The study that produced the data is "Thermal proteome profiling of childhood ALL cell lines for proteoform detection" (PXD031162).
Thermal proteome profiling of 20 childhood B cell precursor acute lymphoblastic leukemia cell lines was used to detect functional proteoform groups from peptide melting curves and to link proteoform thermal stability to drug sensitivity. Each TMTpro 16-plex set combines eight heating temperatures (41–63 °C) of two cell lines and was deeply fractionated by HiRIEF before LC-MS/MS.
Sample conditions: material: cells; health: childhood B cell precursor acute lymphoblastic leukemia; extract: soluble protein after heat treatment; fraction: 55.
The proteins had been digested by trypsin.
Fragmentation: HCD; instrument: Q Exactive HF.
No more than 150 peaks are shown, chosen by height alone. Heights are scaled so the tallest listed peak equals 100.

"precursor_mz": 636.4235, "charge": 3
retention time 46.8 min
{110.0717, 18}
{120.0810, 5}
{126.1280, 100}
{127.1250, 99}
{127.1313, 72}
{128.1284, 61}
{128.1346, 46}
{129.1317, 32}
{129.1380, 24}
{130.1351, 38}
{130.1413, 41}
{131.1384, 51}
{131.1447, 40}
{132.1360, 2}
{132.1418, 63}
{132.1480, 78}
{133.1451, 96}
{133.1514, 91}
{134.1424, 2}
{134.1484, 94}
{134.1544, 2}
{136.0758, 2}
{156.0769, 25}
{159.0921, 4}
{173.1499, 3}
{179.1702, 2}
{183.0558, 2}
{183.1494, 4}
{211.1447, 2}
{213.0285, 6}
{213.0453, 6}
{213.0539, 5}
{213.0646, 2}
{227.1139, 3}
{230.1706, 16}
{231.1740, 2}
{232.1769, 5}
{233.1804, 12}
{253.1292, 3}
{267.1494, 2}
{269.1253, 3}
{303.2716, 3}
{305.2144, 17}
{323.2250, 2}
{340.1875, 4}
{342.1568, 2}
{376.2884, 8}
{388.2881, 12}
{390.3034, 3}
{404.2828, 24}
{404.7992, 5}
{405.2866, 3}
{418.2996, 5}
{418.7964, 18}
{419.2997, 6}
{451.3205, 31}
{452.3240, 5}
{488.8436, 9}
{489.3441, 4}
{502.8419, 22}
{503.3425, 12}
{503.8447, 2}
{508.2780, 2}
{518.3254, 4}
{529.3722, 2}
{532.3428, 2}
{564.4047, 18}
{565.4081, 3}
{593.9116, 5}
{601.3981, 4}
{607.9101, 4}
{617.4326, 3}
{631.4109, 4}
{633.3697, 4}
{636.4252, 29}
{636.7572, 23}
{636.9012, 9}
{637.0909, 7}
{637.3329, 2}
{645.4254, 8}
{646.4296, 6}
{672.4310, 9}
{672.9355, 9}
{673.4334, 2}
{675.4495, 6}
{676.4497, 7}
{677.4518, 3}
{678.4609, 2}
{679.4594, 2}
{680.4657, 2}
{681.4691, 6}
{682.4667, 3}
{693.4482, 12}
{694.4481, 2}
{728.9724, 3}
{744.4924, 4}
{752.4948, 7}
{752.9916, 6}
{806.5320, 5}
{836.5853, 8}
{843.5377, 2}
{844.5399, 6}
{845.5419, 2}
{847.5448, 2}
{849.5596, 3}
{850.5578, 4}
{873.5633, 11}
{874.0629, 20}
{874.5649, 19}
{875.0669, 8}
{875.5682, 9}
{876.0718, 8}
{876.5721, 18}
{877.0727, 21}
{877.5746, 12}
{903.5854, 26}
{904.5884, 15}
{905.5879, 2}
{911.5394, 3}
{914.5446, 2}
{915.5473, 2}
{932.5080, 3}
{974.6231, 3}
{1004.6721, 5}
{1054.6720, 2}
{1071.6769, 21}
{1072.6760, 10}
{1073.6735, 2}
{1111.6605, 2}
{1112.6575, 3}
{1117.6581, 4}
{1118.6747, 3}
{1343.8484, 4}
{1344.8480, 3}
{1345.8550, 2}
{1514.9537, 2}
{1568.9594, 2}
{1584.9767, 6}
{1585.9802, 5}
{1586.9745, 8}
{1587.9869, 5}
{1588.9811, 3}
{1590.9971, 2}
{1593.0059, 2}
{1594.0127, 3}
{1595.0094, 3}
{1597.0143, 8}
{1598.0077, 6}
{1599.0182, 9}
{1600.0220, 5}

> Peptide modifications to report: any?
Yes. Present: a TMTpro tag on the N-terminus, a TMTpro tag on K2 and a TMTpro tag on K9.

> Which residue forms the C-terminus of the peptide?
Lysine (K)

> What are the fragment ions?
reporter ion (126.1280); reporter ion (127.1250); reporter ion (127.1313); reporter ion (128.1284); reporter ion (128.1346); reporter ion (129.1317); reporter ion (129.1380); reporter ion (130.1351); reporter ion (130.1413); reporter ion (131.1384); reporter ion (131.1447); reporter ion (132.1360); reporter ion (132.1418); reporter ion (132.1480); reporter ion (133.1451); reporter ion (133.1514); reporter ion (134.1424); reporter ion (134.1484); reporter ion (134.1544); intact tag (305.2144); internal PLE (340.1875); a(1) (376.2884); b(1) (404.2828); b(1) isotope (405.2866); b(2)++ (418.7964); b(2)++ isotope (419.2997); y(1) (451.3205); y(1) isotope (452.3240); b(4)++ (502.8419); b(4)++ isotope (503.3425); b(4)++ 2nd isotope (503.8447); internal PAPLE (508.2780); y(2) (564.4047); y(2) isotope (565.4081); internal K[+304.2071]PA (601.3981); b(6)++ (607.9101); precursor+++ (636.4252); precursor+++ isotope (636.7572); precursor+++ 2nd isotope (637.0909); b(7)++ (672.4310); b(7)++ isotope (672.9355); b(7)++ 2nd isotope (673.4334); y(3) (693.4482); y(3) isotope (694.4481); b(8)++ (728.9724); y(8)++ (752.4948); y(8)++ isotope (752.9916); y(4) (806.5320); b(2) (836.5853); y(5) (903.5854); y(5) isotope (904.5884); y(5) 2nd isotope (905.5879); y(6) (974.6231); b(4) (1004.6721); y(7) (1071.6769); y(7) isotope (1072.6760); y(7) 2nd isotope (1073.6735); b(7) (1343.8484); b(7) isotope (1344.8480); b(7) 2nd isotope (1345.8550)

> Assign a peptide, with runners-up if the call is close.
[+304.2071]-VK[+304.2071]PAPLEIK[+304.2071]
Match probability: 99%

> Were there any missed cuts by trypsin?
Zero.

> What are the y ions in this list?
y1, y2, y3, y4, y5, y6, y7 and y8.

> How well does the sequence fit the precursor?
Calc. m/z 636.4218, error +2.6 ppm.